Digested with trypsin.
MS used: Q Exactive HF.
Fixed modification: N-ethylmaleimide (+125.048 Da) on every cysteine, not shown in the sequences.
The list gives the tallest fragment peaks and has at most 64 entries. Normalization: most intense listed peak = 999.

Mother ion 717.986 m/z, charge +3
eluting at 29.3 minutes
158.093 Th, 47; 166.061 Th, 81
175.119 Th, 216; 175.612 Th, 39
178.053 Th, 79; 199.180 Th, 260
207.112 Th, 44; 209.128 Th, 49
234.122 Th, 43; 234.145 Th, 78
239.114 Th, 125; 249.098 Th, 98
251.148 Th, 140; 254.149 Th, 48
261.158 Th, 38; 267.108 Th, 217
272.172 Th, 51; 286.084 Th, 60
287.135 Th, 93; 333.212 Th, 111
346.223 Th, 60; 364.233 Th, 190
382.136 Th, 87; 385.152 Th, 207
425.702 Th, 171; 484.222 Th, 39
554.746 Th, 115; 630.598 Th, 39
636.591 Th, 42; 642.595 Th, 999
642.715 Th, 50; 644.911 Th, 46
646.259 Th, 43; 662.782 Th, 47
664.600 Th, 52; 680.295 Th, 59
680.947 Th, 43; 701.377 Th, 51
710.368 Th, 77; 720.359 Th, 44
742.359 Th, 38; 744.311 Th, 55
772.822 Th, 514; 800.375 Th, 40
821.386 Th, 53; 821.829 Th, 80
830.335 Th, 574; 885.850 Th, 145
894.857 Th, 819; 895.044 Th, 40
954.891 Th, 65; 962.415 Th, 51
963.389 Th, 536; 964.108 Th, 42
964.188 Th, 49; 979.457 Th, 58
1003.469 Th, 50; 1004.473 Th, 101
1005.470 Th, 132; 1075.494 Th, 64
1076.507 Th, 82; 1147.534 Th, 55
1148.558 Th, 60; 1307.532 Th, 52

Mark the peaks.
642.595 = y14³⁺, 894.857 = y13²⁺, 830.335 = y12²⁺, 963.389 = y14²⁺, 772.822 = y11²⁺, 199.180 = a2, 267.108 = internal HE, 175.119 = y1, 364.233 = b3, 425.702 = y5²⁺, 885.850 = y13-H2O²⁺, 251.148 = internal IH, 239.114 = internal HE-CO, 554.746 = y7²⁺, 249.098 = internal HE-H2O, 382.136 = internal HED, 821.829 = y12-NH3²⁺, 346.223 = b3-H2O, 744.311 = y10²⁺, 1307.532 = y9-NH3, 962.415 = y6-NH3, 662.782 = y9²⁺, 158.093 = y1-NH3

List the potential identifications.
1) IIHEDGYSEEECRQYR (high)